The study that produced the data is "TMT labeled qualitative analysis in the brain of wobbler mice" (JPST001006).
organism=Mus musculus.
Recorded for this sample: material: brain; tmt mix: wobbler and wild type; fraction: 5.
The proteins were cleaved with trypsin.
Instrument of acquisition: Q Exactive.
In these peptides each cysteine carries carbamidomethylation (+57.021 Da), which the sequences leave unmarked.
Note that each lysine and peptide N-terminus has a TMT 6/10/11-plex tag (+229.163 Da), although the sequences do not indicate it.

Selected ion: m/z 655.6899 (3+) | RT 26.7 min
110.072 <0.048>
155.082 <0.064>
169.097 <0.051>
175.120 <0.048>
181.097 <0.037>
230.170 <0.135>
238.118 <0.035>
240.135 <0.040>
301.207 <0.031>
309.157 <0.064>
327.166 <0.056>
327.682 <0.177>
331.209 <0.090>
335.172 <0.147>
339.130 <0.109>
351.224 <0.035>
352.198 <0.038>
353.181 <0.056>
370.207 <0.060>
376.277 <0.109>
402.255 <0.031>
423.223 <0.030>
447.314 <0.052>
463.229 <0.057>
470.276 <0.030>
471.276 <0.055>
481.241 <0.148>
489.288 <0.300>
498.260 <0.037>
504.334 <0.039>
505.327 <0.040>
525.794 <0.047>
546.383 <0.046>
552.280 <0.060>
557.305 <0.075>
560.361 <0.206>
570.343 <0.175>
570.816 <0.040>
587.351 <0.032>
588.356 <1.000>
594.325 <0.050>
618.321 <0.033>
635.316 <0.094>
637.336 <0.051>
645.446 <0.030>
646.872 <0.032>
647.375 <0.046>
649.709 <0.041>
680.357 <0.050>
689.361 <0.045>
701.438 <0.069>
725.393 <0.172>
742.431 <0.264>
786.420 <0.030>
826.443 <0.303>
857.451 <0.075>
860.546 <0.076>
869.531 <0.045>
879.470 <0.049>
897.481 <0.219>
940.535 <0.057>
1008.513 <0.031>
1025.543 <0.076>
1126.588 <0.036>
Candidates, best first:
#1 ATSVPGPTQATAPPEVGR [secure]
PTMs: only the fixed ones | Precursor error: -2.6 ppm | Intensity explained: 71% | Bond coverage: 14 of 17 | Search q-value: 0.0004 | Source protein: Protein bassoon (Bsn, O88737) | Residues: 282-299 | Taxon: Mus musculus | Residues the ladder does not order: P5-G6, P14-E15, V16-G17
Annotation:
110.072 <0.048> (n/a)
155.082 <0.064> (PG internal)
169.097 <0.051> (AP internal)
175.120 <0.048> (y1)
181.097 <0.037> (n/a)
230.170 <0.135> (whole tag)
238.118 <0.035> (n/a)
240.135 <0.040> (n/a)
301.207 <0.031> (b1)
309.157 <0.064> (PTQ-18 internal)
327.166 <0.056> (PTQ internal)
327.682 <0.177> (y6^2)
331.209 <0.090> (y3)
335.172 <0.147> (n/a)
339.130 <0.109> (n/a)
351.224 <0.035> (n/a)
352.198 <0.038> (n/a)
353.181 <0.056> (PGPT internal)
370.207 <0.060> (n/a)
376.277 <0.109> (n/a)
402.255 <0.031> (b2)
423.223 <0.030> (PPEV internal)
447.314 <0.052> (n/a)
463.229 <0.057> (n/a)
470.276 <0.030> (n/a)
471.276 <0.055> (b3-18)
481.241 <0.148> (PGPTQ internal)
489.288 <0.300> (b3)
498.260 <0.037> (n/a)
504.334 <0.039> (n/a)
505.327 <0.040> (n/a)
525.794 <0.047> (n/a)
546.383 <0.046> (n/a)
552.280 <0.060> (PGPTQA internal)
557.305 <0.075> (y5)
560.361 <0.206> (a4)
570.343 <0.175> (b4-18)
570.816 <0.040> (n/a)
587.351 <0.032> (n/a)
588.356 <1.000> (b4)
594.325 <0.050> (n/a)
618.321 <0.033> (n/a)
635.316 <0.094> (n/a)
637.336 <0.051> (y6-17)
645.446 <0.030> (n/a)
646.872 <0.032> (n/a)
647.375 <0.046> (n/a)
649.709 <0.041> (n/a)
680.357 <0.050> (y14-18^2)
689.361 <0.045> (y14^2)
701.438 <0.069> (n/a)
725.393 <0.172> (y7)
742.431 <0.264> (b6)
786.420 <0.030> (n/a)
826.443 <0.303> (y8)
857.451 <0.075> (n/a)
860.546 <0.076> (n/a)
869.531 <0.045> (n/a)
879.470 <0.049> (y9-18)
897.481 <0.219> (y9)
940.535 <0.057> (b8)
1008.513 <0.031> (y10-17)
1025.543 <0.076> (y10)
1126.588 <0.036> (y11)